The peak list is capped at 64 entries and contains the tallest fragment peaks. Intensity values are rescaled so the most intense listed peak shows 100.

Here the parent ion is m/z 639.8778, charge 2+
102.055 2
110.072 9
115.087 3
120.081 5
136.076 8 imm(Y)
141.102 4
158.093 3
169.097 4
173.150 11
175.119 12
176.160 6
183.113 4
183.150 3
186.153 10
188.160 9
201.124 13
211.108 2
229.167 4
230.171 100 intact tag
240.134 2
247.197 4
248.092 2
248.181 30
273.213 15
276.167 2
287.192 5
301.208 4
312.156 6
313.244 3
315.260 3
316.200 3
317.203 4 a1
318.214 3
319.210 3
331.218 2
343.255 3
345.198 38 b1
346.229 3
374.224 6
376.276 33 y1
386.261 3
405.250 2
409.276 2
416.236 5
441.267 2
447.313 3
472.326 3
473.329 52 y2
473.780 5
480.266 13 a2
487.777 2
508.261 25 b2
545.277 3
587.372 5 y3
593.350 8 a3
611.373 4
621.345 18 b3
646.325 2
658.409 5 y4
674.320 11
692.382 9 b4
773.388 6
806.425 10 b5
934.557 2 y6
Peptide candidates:
- [TMT6plex]-DYLANPK[TMT6plex] (prob. 0.50)
- [TMT6plex]-DYIANPK[TMT6plex] (prob. 0.50)
Neutral mass: 1277.741 Da

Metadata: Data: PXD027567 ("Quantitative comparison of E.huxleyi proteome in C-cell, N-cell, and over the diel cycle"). Source species: Emiliania huxleyi. Proteolysis was carried out with trypsin. Precursors were fragmented using HCD; instrument: Q Exactive HF.